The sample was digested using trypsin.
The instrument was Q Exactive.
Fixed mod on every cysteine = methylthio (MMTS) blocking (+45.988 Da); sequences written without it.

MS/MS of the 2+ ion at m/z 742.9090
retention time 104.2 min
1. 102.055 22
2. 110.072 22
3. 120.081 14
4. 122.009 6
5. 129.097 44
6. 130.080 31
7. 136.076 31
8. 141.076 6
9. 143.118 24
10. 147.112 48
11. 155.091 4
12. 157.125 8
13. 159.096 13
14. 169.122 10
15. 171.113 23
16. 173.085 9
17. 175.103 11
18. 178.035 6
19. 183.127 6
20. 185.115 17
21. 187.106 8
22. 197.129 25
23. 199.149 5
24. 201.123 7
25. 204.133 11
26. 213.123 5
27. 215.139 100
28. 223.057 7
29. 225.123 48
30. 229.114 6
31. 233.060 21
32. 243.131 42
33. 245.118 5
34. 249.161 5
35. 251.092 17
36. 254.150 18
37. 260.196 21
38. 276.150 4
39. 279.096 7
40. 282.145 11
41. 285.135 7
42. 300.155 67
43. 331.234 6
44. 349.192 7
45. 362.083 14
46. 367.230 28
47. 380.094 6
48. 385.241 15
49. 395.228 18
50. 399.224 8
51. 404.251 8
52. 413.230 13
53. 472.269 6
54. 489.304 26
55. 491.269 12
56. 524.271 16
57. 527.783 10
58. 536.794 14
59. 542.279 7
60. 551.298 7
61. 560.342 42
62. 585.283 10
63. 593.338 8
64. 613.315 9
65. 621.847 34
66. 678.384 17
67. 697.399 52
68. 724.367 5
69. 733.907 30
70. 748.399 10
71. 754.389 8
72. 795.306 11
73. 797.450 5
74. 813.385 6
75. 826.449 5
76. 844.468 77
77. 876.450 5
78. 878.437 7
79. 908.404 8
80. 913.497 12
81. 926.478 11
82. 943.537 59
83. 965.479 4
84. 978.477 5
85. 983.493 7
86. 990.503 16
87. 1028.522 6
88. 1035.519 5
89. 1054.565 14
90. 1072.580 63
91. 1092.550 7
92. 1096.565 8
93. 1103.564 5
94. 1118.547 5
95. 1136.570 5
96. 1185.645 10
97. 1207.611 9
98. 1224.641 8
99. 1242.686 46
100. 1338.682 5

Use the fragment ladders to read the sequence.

Precursor neutral mass is 1483.803 Da (m/z 742.9090, charge state 2+).

y series, read from the C-terminus, starting from water plus a proton (19.018):
y1 147.112: +128.094 = K
y2 260.196: +113.084 = L/I
y3 331.234: +71.038 = A
y5 489.304: +158.070 = maybe A + S, or G + T; order not shown
y6 560.342: +71.038 = A
y7 697.399: +137.057 = H
y8 844.468: +147.069 = F
y9 943.537: +99.069 = V
y10 1072.580: +129.043 = E
y12 1242.686: +170.106 = maybe A + V, or G + L/I; order not shown
Step from the final y ion to the whole peptide (MH+): 242.12 = maybe E + L/I, or K + N; order not shown

Beginning at a proton (1.007), read the b ions from the N-terminus:
b2 243.131: +242.124 = maybe E + L/I, or K + N; order not shown
b3 300.155: +57.024 = G
b5 542.279: +242.124 = maybe E + L/I, or K + N; order not shown

Joining the ladders at b 300.155 and y 1072.580: 113.08 = L/I

Together the steps give [gap 242.124]GLEVFHA[gap 158.070]ALK, with each open stretch written as its mass. Leu and Ile weigh the same, so both are written L.

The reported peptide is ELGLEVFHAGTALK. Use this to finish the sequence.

242.124 = EL (calculated 242.127)
158.070 = GT (calculated 158.069)
Peptide mass: 1483.803 Da (calculated).

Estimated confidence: high, 99%
Explained peaks:
m/z 215.139: a2
m/z 844.468: y8
m/z 300.155: b3
m/z 1072.580: y10
m/z 943.537: y9
m/z 697.399: y7
m/z 147.112: y1
m/z 225.123: b2-H2O
m/z 1242.686: y12
m/z 560.342: y6
m/z 243.131: b2
m/z 621.847: y12++
m/z 733.907: prec-H2O++
m/z 489.304: y5
m/z 143.118: LG-CO internal
m/z 171.113: LG internal
m/z 102.055: a1
m/z 110.072: imm(H)
m/z 260.196: y2
m/z 395.228: b4-H2O
m/z 678.384: y13++
m/z 524.271: b5-H2O
m/z 536.794: y10++
m/z 120.081: imm(F)
m/z 1054.565: y10-H2O
m/z 282.145: b3-H2O
m/z 527.783: y10-H2O++
m/z 1207.611: b12-H2O
m/z 613.315: b12++
m/z 399.224: GLEV internal
m/z 593.338: y11++
m/z 542.279: b5
m/z 285.135: FH internal
m/z 331.234: y3
m/z 472.269: y9++
m/z 826.449: y8-H2O
m/z 1035.519: b10-H2O
m/z 1136.570: b11-H2O
Looks chimeric with: CTELNQAWSSLGK (2+), giving y2 204.133, b3 380.094, y4 404.251, y7 748.399, y9 990.503